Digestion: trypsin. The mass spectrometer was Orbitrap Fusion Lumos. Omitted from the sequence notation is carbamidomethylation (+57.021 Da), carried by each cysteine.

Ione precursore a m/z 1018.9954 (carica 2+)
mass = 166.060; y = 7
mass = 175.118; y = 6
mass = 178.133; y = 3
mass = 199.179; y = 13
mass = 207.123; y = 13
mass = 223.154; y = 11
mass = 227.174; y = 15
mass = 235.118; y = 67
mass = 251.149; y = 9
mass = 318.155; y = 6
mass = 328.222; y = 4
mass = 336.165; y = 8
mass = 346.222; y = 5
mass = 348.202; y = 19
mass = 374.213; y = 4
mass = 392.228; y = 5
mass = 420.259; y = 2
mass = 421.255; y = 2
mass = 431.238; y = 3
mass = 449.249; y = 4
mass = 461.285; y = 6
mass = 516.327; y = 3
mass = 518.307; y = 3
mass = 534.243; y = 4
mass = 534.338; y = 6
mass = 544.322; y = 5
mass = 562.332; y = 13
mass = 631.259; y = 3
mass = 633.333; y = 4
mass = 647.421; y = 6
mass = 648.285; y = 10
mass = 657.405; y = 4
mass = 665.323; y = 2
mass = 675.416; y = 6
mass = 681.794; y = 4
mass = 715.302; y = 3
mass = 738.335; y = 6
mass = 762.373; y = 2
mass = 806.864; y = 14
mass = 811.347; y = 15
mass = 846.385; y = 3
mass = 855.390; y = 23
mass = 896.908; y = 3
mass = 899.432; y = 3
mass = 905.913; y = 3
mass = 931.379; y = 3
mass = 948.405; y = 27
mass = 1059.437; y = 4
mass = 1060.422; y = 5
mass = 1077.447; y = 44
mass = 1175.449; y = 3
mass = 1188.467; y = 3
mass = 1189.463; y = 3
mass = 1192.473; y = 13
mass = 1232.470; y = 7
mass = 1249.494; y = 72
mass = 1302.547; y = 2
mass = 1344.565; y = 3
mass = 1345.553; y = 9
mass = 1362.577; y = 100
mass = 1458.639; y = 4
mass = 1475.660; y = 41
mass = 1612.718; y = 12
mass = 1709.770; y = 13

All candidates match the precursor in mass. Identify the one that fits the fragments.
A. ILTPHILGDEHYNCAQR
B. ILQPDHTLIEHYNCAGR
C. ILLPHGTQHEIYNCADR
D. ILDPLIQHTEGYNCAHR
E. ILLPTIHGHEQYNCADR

Answer: A, ILTPHILGDEHYNCAQR.

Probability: 99%
Marked peaks: y1 = 175.118 | y3 = 374.213 | y4 = 534.243 | y5 = 648.285 | y6 = 811.347 | y7 = 948.405 | y8 = 1077.447 | y9 = 1192.473 | y10 = 1249.494 | y11 = 1362.577 | y11²⁺ = 681.794 | y12 = 1475.660 | y12²⁺ = 738.335 | y13 = 1612.718 | y13²⁺ = 806.864 | y14 = 1709.770 | y14²⁺ = 855.390 | y15²⁺ = 905.913 | b2 = 227.174 | b3 = 328.222 | b5 = 562.332 | b6 = 675.416 | y5-NH3 = 631.259 | y7-NH3 = 931.379 | y8-H2O = 1059.437 | y8-NH3 = 1060.422 | y9-NH3 = 1175.449 | y10-NH3 = 1232.470 | y11-H2O = 1344.565 | y11-NH3 = 1345.553 | y12-NH3 = 1458.639 | y14-H2O²⁺ = 846.385 | y15-H2O²⁺ = 896.908 | b5-H2O = 544.322 | b6-H2O = 657.405 | a2 = 199.179 | a5 = 534.338 | a6 = 647.421 | PH-CO internal = 207.123 | HI-CO internal = 223.154 | PH internal = 235.118 | HI internal = 251.149 | TPH-H2O internal = 318.155 | TPH internal = 336.165 | PHI internal = 348.202 | HILG internal = 421.255 | LTPH internal = 449.249 | PHIL internal = 461.285 | PHILG internal = 518.307 | PHILGD internal = 633.333